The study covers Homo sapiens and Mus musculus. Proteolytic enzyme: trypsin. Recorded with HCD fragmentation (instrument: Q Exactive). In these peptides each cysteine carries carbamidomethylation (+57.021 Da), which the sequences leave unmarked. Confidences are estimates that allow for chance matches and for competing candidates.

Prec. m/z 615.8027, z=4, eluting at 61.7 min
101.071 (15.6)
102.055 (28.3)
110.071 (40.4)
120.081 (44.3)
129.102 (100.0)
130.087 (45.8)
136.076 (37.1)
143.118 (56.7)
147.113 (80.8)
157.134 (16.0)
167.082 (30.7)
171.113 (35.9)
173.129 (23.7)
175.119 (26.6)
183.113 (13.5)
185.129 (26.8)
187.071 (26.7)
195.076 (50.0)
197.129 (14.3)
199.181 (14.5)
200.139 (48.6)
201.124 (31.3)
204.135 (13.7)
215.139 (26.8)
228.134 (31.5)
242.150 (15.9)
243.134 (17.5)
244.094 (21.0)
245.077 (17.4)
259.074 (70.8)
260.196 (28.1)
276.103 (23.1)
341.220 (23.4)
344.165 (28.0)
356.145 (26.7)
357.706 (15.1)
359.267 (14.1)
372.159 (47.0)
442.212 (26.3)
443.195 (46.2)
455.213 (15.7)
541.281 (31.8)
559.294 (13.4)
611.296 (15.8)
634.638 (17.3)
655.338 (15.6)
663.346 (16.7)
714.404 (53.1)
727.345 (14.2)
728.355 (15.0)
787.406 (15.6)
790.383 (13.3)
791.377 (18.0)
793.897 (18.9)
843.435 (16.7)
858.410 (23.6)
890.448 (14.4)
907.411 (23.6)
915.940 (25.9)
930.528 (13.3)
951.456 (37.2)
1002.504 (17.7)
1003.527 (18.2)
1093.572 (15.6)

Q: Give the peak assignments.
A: y1 147.113, y2 260.196, y3 359.267, y6 714.404, y6^2 357.706, y7 843.435, y9 1093.572, y13^2 793.897, y14^2 858.410, y15^2 915.940, y16^2 951.456, y16^3 634.638, b2 276.103, b5 559.294, y1-H2O 129.102, y1-NH3 130.087, y12-NH3^2 728.355, y15-NH3^2 907.411, b2-NH3 259.074, b3-NH3 372.159, b4-H2O 442.212, b4-NH3 443.195, b5-H2O 541.281, b7-H2O 727.345, a1 101.071, precursor-H2O^4 611.296, AV-CO internal 143.118, IA-CO internal 157.134, AV internal 171.113, IA internal 185.129, AD internal 187.071, LE-CO internal 215.139, AVA internal 242.150, LE internal 243.134, EN internal 244.094, DE internal 245.077, EPE internal 356.145, PEEV internal 455.213, imm E 102.055, imm H 110.071

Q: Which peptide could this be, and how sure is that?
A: QM[Oxidation]IAVADENQNHHLEPEEVLK
How sure: almost certain, 99%

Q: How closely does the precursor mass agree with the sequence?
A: The mass error is +2.7 ppm, as the calculated m/z is 615.8010.

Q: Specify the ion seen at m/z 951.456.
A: m/z 951.456 is labelled y16^2, which refers to the last 16 residues (ADENQNHHLEPEEVLK), charge 2+.